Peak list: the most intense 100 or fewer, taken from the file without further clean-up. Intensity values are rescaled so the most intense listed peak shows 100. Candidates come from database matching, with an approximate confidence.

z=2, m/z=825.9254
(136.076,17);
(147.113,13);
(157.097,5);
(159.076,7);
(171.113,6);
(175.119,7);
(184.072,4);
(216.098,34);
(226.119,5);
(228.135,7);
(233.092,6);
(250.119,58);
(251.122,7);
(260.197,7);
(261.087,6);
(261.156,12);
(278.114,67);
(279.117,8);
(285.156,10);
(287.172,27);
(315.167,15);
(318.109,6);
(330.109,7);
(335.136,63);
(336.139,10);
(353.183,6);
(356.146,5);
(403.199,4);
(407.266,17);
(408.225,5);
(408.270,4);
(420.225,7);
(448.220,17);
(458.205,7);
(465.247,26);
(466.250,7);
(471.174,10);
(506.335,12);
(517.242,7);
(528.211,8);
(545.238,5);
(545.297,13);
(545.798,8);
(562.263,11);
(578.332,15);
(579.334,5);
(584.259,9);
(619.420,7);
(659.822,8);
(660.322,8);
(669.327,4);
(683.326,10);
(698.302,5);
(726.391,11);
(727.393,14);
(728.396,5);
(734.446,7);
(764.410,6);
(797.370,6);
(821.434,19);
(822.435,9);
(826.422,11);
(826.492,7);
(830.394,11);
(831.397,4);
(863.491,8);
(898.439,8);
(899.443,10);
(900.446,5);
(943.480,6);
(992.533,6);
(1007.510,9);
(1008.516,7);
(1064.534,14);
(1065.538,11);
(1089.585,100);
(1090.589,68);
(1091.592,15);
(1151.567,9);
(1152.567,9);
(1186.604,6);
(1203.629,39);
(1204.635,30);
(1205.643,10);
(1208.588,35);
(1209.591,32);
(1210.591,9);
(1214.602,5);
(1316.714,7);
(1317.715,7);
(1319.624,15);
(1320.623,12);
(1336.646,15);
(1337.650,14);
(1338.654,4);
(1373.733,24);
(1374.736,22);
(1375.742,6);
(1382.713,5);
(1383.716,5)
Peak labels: 136.076 immonium Y, 147.113 y1, 171.113 int GL, 228.135 int LN, 250.119 a2, 251.122 a2 M+1, 260.197 y2, 261.087 b2-NH3, 278.114 b2, 279.117 b2 M+1, 285.156 int GLN, 318.109 b3-NH3, 335.136 b3, 336.139 b3 M+1, 356.146 int PEE, 407.266 y3, 408.270 y3 M+1, 420.225 a4, 448.220 b4, 471.174 int PEED, 506.335 y4, 545.238 b5-NH3, 545.297 y9++, 545.798 y9++ M+1, 562.263 b5, 584.259 int PEEDI, 619.420 y5, 683.326 int PEEDIV, 734.446 y6, 863.491 y7, 992.533 y8, 1089.585 y9, 1090.589 y9 M+1, 1091.592 y9 M+2, 1186.604 y10-NH3, 1203.629 y10, 1204.635 y10 M+1, 1205.643 y10 M+2, 1316.714 y11, 1317.715 y11 M+1, 1373.733 y12, 1374.736 y12 M+1, 1375.742 y12 M+2
Candidates:
* NYGLNPEEDIVFIK | 0.99
Formula: C76H115N17O24 | Share of listed intensity explained: 57% | Bonds covered: 12 of 13 | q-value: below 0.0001 | Precursor neutral mass: 1649.836 Da

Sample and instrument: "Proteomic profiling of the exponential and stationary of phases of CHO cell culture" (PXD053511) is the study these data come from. Sample source (organism): Cricetulus griseus. Sample conditions: strain: CHO-K1GS (non-antibody producing); material: cell pellet; medium: CD FortiCHO with 4 mM L-glutamine; treatment: cycloheximide before harvest; dose: 100 µg/ml for 5 min; time: 96 h (exponential phase). The protease used was trypsin. Spectra were recorded on Orbitrap Eclipse using HCD fragmentation.